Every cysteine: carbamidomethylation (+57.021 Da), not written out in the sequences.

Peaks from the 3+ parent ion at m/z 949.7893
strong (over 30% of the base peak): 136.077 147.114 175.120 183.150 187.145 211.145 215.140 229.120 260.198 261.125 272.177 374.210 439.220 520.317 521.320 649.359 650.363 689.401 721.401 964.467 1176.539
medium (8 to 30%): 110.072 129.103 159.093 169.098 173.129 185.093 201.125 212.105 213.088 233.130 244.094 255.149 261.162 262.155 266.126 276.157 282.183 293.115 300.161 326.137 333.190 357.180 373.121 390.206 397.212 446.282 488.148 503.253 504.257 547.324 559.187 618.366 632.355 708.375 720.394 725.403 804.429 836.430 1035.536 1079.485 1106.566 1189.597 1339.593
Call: TIDQLHQQAATVSDYPDCDAATIASR
Confidence: confident
Mods: only the fixed ones; Calculated mass: 2846.3141 Da; Precursor error: +11.2 ppm; Matched intensity: 42%; Neutral mass: 2846.346 Da
Peaks accounted for: 110.072 is H immonium, 136.077 is Y immonium, 175.120 is y1, 187.145 is a2, 215.140 is b2, 262.155 is y2, 333.190 is y3, 357.180 is internal IDQ, 373.121 is internal PDC, 446.282 is y4, 488.148 is internal PDCD, 547.324 is y5, 559.187 is internal PDCDA, 618.366 is y6, 689.401 is y7, 708.375 is b6, 804.429 is y8, 836.430 is b7, 964.467 is y9, 1035.536 is b9, 1079.485 is y10, 1106.566 is b10, 1176.539 is y11, 1189.597 is b11-18, 1339.593 is y12

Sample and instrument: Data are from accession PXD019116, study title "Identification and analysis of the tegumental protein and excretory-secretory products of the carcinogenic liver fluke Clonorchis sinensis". The study covers Rattus norvegicus and Clonorchis sinensis. The sample: time: adult stage. Proteolysis: trypsin. Data acquired on LTQ Orbitrap Elite.